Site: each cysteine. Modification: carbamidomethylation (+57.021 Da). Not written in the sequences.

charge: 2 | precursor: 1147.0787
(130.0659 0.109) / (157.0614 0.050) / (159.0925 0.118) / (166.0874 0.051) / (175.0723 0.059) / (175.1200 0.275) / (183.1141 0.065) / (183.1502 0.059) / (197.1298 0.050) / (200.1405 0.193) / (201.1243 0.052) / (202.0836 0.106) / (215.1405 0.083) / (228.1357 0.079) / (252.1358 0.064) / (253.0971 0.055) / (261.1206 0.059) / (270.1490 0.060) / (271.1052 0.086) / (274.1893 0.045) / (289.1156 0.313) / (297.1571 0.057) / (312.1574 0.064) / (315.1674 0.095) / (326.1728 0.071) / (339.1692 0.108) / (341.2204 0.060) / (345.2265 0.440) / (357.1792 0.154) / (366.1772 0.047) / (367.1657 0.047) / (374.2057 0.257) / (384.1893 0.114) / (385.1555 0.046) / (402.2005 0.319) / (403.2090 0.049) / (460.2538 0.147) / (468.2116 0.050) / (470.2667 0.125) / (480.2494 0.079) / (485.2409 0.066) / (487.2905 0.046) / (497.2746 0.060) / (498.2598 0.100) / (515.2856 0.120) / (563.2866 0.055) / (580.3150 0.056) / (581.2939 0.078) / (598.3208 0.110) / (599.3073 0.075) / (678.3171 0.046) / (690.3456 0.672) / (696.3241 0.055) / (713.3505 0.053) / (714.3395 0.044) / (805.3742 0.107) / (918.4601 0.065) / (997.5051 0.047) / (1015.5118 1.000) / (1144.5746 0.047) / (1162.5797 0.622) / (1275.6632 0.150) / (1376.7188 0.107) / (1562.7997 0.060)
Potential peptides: {"SSNILTDWTIFPLDTEDAVR": "99%"}
Modifications: none
Formula: C102H157N25O35
Calculated mass: 2292.1274 Da
Explained intensity: 80%
Backbone bonds with an ion: 16 of 19
Protein match: Beta-galactosidase (GLB1, P16278)
Residues: 502-521
Organism: Homo sapiens
Measured neutral mass: 2292.143 Da
Residues whose order the peaks leave open: T6-D7, T15-E16
Matched peaks: {"y1": 175.12, "y2": 274.19, "y3": 345.23, "y4": 460.25, "y6": 690.35, "y7": 805.37, "y8": 918.46, "y9": 1015.51, "y10": 1162.58, "y11": 1275.66, "y12": 1376.72, "y13": 1562.80, "b2": 175.07, "b3": 289.12, "b4": 402.20, "b5": 515.29, "y9-H2O": 997.51, "y10-H2O": 1144.57, "b2-H2O": 157.06, "b3-H2O": 271.11, "b4-H2O": 384.19, "b5-H2O": 497.27, "b5-NH3": 498.26, "b6-H2O": 598.32, "b6-NH3": 599.31, "b7-H2O": 713.35, "b7-NH3": 714.34, "a3": 261.12, "a4": 374.21, "a5": 487.29, "LT-H2O internal": 197.13, "NI-CO internal": 200.14, "SN internal": 202.08, "LT internal": 215.14, "NI internal": 228.14, "SNI-H2O internal": 297.16, "SNI internal": 315.17, "PLD internal": 326.17, "NIL internal": 341.22, "W immonium": 159.09}

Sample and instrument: Source organism: Homo sapiens. The technique used to fragment the peptides was HCD.